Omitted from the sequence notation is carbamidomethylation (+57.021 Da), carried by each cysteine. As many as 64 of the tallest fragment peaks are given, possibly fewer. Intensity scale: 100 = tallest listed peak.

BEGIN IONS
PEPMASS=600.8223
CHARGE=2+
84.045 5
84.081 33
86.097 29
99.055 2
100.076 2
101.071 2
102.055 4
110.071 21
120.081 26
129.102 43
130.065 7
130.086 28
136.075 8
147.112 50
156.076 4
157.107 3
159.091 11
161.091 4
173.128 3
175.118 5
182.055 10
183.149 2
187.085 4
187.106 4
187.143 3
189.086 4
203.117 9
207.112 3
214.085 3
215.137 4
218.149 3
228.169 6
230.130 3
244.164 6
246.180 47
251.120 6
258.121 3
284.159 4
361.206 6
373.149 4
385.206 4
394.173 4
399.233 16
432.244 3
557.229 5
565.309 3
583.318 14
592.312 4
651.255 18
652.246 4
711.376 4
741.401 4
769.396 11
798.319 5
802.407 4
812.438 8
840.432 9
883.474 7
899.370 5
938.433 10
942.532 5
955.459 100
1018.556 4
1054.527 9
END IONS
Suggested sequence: RIEPSWADVK - 0.50 or RLEPSWADVK - 0.50
These differ only by I and L, which have the same mass.
Neutral mass: 1199.630 Da
Fragment annotation (first sequence): 147.112 -> y1+ | 246.180 -> y2+ | 361.206 -> y3+ | 432.244 -> y4+ | 802.407 -> y7+ | 399.233 -> b3+ | 583.318 -> b5+ | 769.396 -> b6+ | 385.206 -> b6++ | 840.432 -> b7+ | 955.459 -> b8+ | 1054.527 -> b9+ | 129.102 -> y1-H2O+ | 130.086 -> y1-NH3+ | 228.169 -> y2-H2O+ | 565.309 -> b5-H2O+ | 938.433 -> b8-NH3+ | 741.401 -> a6+ | 812.438 -> a7+ | 592.312 -> p-NH3++ | 258.121 -> int. WA | 373.149 -> int. WAD | 557.229 -> int. PSWAD | 84.045 -> immonium E-H2O | 84.081 -> immonium K-NH3 | 86.097 -> immonium L/I | 102.055 -> immonium E | 159.091 -> immonium W

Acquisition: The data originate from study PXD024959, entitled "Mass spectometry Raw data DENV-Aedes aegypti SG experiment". Species in the dataset: Aedes aegypti and Dengue virus. Digestion protease: trypsin.